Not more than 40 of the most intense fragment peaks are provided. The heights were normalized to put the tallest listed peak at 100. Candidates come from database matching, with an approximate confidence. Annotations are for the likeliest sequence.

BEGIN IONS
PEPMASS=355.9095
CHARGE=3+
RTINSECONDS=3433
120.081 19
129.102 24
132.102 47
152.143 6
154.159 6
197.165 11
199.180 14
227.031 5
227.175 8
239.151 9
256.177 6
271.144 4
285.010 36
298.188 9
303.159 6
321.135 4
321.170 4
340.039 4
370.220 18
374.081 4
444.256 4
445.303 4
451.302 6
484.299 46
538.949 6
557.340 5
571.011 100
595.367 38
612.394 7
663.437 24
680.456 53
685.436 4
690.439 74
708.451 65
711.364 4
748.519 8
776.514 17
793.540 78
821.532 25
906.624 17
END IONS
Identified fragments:
132.102: y1 +L
256.177: b2 +VR
370.220: b3 +N
595.367: b5 +PK
298.188: b5^2+
708.451: b6 +I
821.532: b7 +L
227.175: y2-H2O
239.151: b2-NH3
120.081: b2-NH3^2+
690.439: b6-H2O
680.456: a6
793.540: a7
Best match: VRNPKILLL
Chance of being right: 75%
Lower-ranked matches: VRNPKILIL (25%)
Measured neutral mass: 1064.707 Da

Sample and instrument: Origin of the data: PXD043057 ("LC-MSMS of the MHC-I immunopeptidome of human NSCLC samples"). Species sampled: Homo sapiens. Conditions of this sample: material: lung tumor tissue; clinical group: non-small cell lung carcinoma; extract: MHC class I immunoprecipitation (W6/32), eluted peptides. Digestion protocol: none (no protease). The data come from orbitrap.